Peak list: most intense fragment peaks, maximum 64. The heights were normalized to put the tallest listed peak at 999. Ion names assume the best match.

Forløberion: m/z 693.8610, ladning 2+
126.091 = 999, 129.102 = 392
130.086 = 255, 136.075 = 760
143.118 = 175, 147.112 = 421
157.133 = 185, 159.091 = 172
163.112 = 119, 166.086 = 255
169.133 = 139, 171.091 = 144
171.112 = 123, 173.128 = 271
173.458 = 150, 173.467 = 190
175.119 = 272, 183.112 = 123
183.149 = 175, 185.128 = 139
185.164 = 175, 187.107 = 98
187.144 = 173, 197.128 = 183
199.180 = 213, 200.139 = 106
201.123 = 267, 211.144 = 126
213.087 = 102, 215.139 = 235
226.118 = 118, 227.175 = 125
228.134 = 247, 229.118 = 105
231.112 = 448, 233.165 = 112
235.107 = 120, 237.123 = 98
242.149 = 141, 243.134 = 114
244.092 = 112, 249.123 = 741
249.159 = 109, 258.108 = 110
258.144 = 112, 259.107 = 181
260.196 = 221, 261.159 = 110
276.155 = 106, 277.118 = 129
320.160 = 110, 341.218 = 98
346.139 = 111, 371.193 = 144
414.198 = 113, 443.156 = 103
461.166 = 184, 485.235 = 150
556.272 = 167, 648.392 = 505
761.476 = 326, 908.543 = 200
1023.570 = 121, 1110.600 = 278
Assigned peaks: 129.102 y1-H2O; 130.086 y1-NH3; 147.112 y1; 249.123 a2; 259.107 b2-H2O; 260.196 y2; 277.118 b2; 346.139 b3-H2O; 461.166 b4-H2O; 648.392 y6; 761.476 y7; 908.543 y8; 1023.570 y9; 1110.600 y10
First choice: EFSDFLSTSIIK (0.99)
Mods: none
Calculated mass: 1385.7078 Da
Cleavages seen: 7 of 11
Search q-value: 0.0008
Order not shown by the fragments: E1-F2, S7-I10

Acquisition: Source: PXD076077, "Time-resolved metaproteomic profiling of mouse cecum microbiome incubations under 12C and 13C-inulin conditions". Protein digestion was performed with trypsin. Instrument: Orbitrap Fusion; fragmentation: HCD.